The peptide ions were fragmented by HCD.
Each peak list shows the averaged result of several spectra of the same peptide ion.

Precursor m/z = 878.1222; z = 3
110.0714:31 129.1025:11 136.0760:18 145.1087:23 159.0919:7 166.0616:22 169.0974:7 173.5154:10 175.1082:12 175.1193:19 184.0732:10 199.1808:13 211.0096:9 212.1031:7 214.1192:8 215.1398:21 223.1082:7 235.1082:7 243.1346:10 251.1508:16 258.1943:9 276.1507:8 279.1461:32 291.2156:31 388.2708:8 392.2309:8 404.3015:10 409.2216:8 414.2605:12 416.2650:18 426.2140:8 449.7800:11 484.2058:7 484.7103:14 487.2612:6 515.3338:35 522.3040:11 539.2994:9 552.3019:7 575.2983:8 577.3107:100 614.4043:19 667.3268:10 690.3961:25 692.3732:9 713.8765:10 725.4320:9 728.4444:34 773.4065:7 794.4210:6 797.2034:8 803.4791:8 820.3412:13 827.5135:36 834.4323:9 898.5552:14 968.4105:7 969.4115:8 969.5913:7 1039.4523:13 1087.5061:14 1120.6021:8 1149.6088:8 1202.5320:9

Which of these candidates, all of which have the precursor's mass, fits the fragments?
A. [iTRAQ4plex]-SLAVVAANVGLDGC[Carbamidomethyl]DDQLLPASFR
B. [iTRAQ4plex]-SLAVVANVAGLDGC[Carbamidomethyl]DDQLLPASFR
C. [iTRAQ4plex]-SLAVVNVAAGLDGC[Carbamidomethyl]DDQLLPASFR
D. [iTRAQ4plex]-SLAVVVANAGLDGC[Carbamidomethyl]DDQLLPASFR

Option C. Matched fragment ions of the b and y series: 9 for A, 10 for B, 12 for C and 10 for D.

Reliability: 99%
Peak identities: 175.1193 y1+ | 409.2216 y3+ | 577.3107 y5+ | 690.3961 y6+ | 803.4791 y7+ | 416.2650 b3+ | 515.3338 b4+ | 614.4043 b5+ | 728.4444 b6+ | 827.5135 b7+ | 898.5552 b8+ | 969.5913 b9+ | 388.2708 a3+ | 145.1087 cleaved tag